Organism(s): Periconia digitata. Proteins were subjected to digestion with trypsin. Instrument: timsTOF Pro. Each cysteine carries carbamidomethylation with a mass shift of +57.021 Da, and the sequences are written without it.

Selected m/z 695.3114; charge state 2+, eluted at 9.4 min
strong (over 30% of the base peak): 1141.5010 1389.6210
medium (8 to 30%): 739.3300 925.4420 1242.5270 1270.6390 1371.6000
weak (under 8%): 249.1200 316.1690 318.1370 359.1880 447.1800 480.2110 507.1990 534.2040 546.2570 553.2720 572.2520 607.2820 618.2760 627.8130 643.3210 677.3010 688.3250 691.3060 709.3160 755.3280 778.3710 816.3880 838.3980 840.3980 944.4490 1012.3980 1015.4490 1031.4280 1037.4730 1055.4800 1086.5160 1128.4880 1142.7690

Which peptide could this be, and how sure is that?
FTSESVGEGHPDK [0.99]

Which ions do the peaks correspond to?
y3	359.19
y5	553.27
y7	739.33
y8	838.40
y9	925.44
y11	1141.50
y12	1242.53
b2	249.12
b10	1031.43
b11	1128.49
b3-18	318.14
b4-18	447.18
b5-18	534.20
prec	1389.62

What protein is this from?
S-adenosylmethionine synthase (PDIGIT_LOCUS8269, A0A9W4UFV8), residues 16 to 28.